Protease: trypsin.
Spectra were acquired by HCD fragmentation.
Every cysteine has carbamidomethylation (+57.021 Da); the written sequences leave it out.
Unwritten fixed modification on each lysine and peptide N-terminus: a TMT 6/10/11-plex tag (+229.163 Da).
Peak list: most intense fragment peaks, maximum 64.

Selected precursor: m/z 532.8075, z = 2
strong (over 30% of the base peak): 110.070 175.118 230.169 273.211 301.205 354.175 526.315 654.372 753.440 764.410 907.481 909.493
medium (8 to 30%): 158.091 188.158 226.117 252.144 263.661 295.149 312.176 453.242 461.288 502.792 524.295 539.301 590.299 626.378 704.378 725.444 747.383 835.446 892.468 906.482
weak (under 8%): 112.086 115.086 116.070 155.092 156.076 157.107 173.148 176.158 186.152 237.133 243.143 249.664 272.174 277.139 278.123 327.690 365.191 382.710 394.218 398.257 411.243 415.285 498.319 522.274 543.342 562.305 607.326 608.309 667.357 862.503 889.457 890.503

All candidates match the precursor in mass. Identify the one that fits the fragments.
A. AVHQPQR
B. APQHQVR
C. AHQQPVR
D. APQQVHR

Best fit: D
b and y ions that find a matching peak: 5 for A, 9 for B, 5 for C and 13 for D.

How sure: 0.99
Fragment matches:
y1 175.118
y2 312.176
y3 411.243
y4 539.301
y5 667.357
y6 764.410
y6^2 382.710
b1 301.205
b2 398.257
b3 526.315
b4 654.372
b5 753.440
b6 890.503
y1-18 157.107
y1-17 158.091
y2-17 295.149
y3-17 394.218
y4-17 522.274
y6-17 747.383
a1 273.211
a3 498.319
a4 626.378
a5 725.444
a6 862.503
prec-17^2 524.295
int. PQ 226.117
int. VH 237.133
int. PQQ 354.175
int. QVH 365.191
int. PQQV 453.242
int. PQQVH 590.299
imm(H) 110.070
imm(R-17) 112.086
cleaved tag 230.169